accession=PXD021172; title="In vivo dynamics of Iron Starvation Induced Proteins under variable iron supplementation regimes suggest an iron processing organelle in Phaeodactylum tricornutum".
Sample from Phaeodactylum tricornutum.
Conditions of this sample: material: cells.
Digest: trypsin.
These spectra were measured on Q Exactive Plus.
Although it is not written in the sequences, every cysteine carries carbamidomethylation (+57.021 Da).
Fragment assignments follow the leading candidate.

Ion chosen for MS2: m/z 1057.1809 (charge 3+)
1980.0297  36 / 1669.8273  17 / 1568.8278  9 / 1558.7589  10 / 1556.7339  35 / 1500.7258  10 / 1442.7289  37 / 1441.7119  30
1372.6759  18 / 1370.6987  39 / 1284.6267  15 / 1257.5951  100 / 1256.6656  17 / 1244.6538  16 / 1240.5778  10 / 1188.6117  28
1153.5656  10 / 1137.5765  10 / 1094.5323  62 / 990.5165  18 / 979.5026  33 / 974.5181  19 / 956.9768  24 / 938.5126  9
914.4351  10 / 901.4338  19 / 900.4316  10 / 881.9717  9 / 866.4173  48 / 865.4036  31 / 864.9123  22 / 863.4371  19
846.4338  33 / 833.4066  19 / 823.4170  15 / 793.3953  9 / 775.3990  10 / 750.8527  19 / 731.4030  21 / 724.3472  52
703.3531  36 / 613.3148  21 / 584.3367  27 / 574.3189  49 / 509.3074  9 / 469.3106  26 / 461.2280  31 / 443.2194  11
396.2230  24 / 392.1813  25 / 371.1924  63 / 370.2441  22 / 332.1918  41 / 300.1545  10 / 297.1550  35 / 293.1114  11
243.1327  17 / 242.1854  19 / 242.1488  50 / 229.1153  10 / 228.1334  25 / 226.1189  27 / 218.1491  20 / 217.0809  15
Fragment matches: 218.1491 is y2, 332.1918 is y3, 461.2280 is y4, 574.3189 is y5, 703.3531 is y6, 866.4173 is y7, 979.5026 is y8, 1094.5323 is y9, 1257.5951 is y10, 1370.6987 is y11, 1441.7119 is y12, 1556.7339 is y13, 1669.8273 is y14, 242.1854 is b2, 370.2441 is b3, 469.3106 is b4, 584.3367 is b5, 731.4030 is b6, 846.4338 is b7, 974.5181 is b8, 1137.5765 is b9, 1284.6267 is b10, 750.8527 is b12 2+, 864.9123 is b14 2+, 900.4316 is b15 2+, 956.9768 is b16 2+, 443.2194 is y4-H2O, 1240.5778 is y10-NH3, 217.0809 is int SE, 228.1334 is int QV, 229.1153 is int LD, 242.1488 is int LQ, 243.1327 is int EL, 293.1114 is int YE, 300.1545 is int LDA, 392.1813 is int IYD
Peptide: KLQVDFDKYM(ox)SELDAIYDLYELENAK, 0.99
Modified residues: oxidation on M10
Formula: C143H217N31O48S
Theoretical neutral mass: 3168.5213 Da
Precursor mass error: -0.1 ppm
Matched intensity: 63%
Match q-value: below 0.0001
Taxon: Phaeodactylum tricornutum